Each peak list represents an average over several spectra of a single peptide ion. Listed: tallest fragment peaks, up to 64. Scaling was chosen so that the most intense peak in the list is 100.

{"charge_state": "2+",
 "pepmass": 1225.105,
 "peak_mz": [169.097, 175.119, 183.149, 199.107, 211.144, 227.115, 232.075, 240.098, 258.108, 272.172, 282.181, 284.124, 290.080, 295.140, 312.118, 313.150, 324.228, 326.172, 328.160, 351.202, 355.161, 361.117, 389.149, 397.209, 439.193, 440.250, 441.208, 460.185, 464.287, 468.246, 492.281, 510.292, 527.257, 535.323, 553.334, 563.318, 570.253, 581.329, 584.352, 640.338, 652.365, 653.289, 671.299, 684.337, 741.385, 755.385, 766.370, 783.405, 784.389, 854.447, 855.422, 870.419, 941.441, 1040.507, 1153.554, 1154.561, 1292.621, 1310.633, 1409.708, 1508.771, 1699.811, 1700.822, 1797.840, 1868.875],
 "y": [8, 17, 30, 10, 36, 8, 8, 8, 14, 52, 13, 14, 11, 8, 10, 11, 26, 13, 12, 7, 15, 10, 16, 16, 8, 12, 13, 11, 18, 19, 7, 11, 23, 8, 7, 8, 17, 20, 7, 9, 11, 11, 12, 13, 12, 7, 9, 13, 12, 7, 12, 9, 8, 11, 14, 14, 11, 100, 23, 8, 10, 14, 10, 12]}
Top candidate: ADAPLLAC(cam)EVVPSQQETLAQTAH (confidence 0.99)
Molecular formula: C104H169N29O37S
Share of listed intensity explained: 59%
Stretches of unproven order: A1-A3, C8-E9, P12-E16, A19-Q20, A22-H23
Fragment annotation: y12 (1310.633); int. PLL (324.228); y13 (1409.708); y5 (527.257); b6 (581.329); b5 (468.246); int. PSQQE (570.253); int. DAPL (397.209); int. C(cam)EV (389.149); b4 (355.161); b3 (258.108); int. DAP (284.124); int. PSQQ (441.208); int. APL (282.181); int. PLLAC(cam)E (684.337); y7 (741.385); y3 (328.160); y17 (1868.875); a5 (440.250); int. PSQQET (671.299); int. PSQ (313.150); y12-H2O (1292.621); b10 (1040.507); b7 (652.365); int. AC(cam)EV (460.185); int. AC(cam)E (361.117); y16 (1797.840); y6 (640.338); y14 (1508.771); int. PSQ-H2O (295.140); b3-H2O (240.098); b6-H2O (563.318); b9 (941.441); y4-NH3 (439.193); y2 (227.115); a6 (553.334)

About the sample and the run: The sample was obtained from Escherichia coli. Precursor fragmentation: HCD.